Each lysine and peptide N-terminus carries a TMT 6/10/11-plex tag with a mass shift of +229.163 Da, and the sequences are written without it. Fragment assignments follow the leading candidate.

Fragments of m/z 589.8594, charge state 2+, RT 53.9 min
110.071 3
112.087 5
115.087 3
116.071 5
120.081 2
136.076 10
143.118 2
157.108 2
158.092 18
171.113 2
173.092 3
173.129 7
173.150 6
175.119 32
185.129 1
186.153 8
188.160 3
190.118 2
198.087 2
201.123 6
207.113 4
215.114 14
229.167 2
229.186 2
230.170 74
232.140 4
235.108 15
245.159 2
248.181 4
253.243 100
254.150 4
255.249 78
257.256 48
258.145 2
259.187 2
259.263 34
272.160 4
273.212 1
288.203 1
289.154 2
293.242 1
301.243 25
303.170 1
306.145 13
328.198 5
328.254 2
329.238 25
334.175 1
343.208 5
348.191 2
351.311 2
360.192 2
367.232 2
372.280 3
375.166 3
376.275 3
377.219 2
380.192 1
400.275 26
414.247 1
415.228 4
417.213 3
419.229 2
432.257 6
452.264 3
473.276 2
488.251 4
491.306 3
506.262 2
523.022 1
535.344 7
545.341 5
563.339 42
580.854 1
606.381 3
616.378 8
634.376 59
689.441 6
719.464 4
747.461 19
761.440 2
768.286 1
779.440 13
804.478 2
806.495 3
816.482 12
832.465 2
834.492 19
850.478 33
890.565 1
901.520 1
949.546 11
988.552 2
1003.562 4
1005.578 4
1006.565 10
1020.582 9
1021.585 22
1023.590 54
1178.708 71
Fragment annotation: [(175.119, "y1 +R"), (232.140, "y2 +G"), (432.257, "y4 +SL"), (545.341, "y5 +L"), (616.378, "y6 +A"), (779.440, "y7 +Y"), (850.478, "y8 +A"), (329.238, "b1 +V"), (400.275, "b2 +A"), (563.339, "b3 +Y"), (634.376, "b4 +A"), (747.461, "b5 +L"), (834.492, "b6 +S"), (157.108, "y1-H2O"), (158.092, "y1-NH3"), (215.114, "y2-NH3"), (328.198, "y3-NH3"), (414.247, "y4-H2O"), (415.228, "y4-NH3"), (832.465, "y8-H2O"), (816.482, "b6-H2O"), (301.243, "a1"), (372.280, "a2"), (535.344, "a3"), (606.381, "a4"), (719.464, "a5"), (806.495, "a6"), (580.854, "p-H2O^2"), (1178.708, "p"), (254.150, "int(ALS-H2O)"), (258.145, "int(SLG)"), (272.160, "int(ALS)"), (306.145, "int(AYA)"), (348.191, "int(YAL)"), (419.229, "int(AYAL)"), (112.087, "imm R-NH3"), (136.076, "imm Y"), (230.170, "cleaved tag")]
Suggested sequence: VAYALSLGR
Estimated confidence: 99%
Chemical formula: C51[13C]4H92N13[15N]O14
Monoisotopic mass: 1177.7022 Da
Cleavages seen: 8 of 8
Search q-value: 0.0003
Precursor neutral mass: 1177.704 Da
Stretches of unproven order: none

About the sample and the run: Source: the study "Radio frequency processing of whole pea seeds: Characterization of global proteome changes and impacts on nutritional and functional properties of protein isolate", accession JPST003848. Sample origin: Lathyrus oleraceus subsp. oleraceus. Conditions of this sample: material: seed protein isolate. For digestion, trypsin was used. Instrument: Q Exactive.